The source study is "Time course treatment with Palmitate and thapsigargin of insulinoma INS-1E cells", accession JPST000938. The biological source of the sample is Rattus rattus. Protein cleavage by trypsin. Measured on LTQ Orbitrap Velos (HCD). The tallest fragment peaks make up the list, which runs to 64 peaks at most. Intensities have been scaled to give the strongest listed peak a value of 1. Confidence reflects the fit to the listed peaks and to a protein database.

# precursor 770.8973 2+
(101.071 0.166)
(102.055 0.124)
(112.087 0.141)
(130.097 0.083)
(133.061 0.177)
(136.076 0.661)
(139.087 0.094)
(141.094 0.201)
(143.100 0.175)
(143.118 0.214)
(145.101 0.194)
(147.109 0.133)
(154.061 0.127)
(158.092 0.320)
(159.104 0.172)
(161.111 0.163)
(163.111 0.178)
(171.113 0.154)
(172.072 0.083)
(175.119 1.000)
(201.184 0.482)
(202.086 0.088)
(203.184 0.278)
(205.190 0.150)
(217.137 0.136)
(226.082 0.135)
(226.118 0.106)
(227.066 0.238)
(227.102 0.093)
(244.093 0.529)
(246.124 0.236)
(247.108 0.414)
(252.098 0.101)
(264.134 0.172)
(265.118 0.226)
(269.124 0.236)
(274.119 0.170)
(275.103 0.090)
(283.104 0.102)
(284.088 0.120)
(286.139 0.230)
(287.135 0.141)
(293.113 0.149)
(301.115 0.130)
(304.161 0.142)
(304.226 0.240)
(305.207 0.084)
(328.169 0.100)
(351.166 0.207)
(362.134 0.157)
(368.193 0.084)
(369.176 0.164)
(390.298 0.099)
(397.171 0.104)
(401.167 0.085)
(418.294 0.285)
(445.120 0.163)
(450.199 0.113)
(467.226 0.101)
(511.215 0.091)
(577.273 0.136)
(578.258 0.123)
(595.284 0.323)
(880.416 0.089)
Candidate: (+304.21)-LQDGLDQYER
Match confidence: 99%
PTMs: an iTRAQ 8-plex tag on the N-terminus; Precursor error: -2.3 ppm; Matched intensity: 37%; Bonds covered: 6 of 9; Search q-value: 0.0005; From protein: RCG57700, isoform CRA_a (Armh3, A6JHK3); Measured neutral mass: 1539.780 Da; Stretches of unproven order: Q2-D3, G4-D6
What each peak is: 101.071 Imm-Q, 102.055 Imm-E, 112.087 Imm-R-NH3, 136.076 Imm-Y, 158.092 y1-NH3, 175.119 y1, 286.139 DGL internal, 287.135 y2-NH3, 301.115 QDG internal, 304.161 y2, 305.207 whole tag, 390.298 a1, 401.167 DGLD internal, 418.294 b1, 450.199 y3-NH3, 467.226 y3, 577.273 y4-H2O, 578.258 y4-NH3, 595.284 y4, 880.416 y7